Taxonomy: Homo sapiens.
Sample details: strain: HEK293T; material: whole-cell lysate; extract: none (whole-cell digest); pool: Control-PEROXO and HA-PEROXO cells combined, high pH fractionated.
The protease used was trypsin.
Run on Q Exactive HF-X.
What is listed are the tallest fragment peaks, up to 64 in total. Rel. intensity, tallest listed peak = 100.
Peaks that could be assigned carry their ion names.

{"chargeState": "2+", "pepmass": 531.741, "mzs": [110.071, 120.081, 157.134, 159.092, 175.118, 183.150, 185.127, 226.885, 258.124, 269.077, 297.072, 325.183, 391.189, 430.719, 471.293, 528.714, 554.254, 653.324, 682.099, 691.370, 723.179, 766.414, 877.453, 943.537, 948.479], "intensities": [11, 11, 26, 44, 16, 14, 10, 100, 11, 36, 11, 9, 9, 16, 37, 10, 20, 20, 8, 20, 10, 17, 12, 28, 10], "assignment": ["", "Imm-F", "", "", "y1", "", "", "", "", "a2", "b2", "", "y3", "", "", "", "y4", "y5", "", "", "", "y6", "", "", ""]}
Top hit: C(mmts)FLVYSER (0.99)
PTMs: methylthio (MMTS) blocking on C1
Formula: C47H71N11O13S2
Intensity explained: 27%
Backbone bonds with an ion: 5 of 7
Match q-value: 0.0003